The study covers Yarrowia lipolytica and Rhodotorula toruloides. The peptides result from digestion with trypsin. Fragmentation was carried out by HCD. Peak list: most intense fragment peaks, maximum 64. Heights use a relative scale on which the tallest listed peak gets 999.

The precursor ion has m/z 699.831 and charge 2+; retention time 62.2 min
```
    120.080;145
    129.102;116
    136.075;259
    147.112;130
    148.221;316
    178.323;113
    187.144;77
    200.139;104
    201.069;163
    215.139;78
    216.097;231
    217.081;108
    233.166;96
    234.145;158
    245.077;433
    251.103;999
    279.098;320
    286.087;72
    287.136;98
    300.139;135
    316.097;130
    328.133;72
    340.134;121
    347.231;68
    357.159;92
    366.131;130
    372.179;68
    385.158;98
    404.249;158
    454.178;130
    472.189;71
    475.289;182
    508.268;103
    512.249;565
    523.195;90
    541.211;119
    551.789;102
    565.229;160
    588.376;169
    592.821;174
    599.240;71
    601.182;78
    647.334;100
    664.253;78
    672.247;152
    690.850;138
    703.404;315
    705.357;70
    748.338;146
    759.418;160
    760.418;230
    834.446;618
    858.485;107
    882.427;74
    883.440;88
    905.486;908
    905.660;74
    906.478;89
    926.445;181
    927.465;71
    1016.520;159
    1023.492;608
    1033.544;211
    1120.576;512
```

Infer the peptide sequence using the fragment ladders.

Precursor m/z 699.831, charge 2+, neutral mass 1397.647 Da.

Reading from the C-terminal end, the y series starts at water plus a proton (19.018):
y1 147.112: +128.094 = K
y2 234.145: +87.033 = S
y3 347.231: +113.086 = L/I
y4 404.249: +57.018 = G
y5 475.289: +71.040 = A
y6 588.376: +113.087 = L/I
y7 703.404: +115.028 = D
y8 834.446: +131.042 = M
y9 905.486: +71.040 = A
y10 1033.544: +128.058 = Q
y11 1120.576: +87.032 = S
Whole peptide (MH+) minus the last y ion: 278.08 = a gap, perhaps D + Y, or M + M(+15.99)

The b ions, taken from the N-terminus, build up from a proton (1.007):
b2 279.098: +278.091 = a gap, perhaps D + Y, or F + M, or M + M(+15.99)
b3 366.131: +87.033 = S
b5 565.229: +199.098 = a gap, perhaps A + Q

The steps fix {278.091}SQAMDLAGLSK, where a mass stands for residues that they leave open. L stands for leucine or isoleucine, which have the same mass.

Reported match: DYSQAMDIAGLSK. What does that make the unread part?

278.091 Da is DY, whose residues add up to 278.090.
Whole peptide: calculated 1397.650 Da, measured 1397.647.

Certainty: 99%
Annotation: y1 = 147.11; y2 = 234.15; y3 = 347.23; y4 = 404.25; y5 = 475.29; y6 = 588.38; y7 = 703.40; y8 = 834.45; y9 = 905.49; y10 = 1033.54; y11 = 1120.58; b2 = 279.10; b3 = 366.13; b5 = 565.23; y1-H2O = 129.10; y10-NH3 = 1016.52; y10-H2O++ = 508.27; y11-H2O++ = 551.79; a2 = 251.10; SQ internal = 216.10; SQA internal = 287.14; immonium Y = 136.08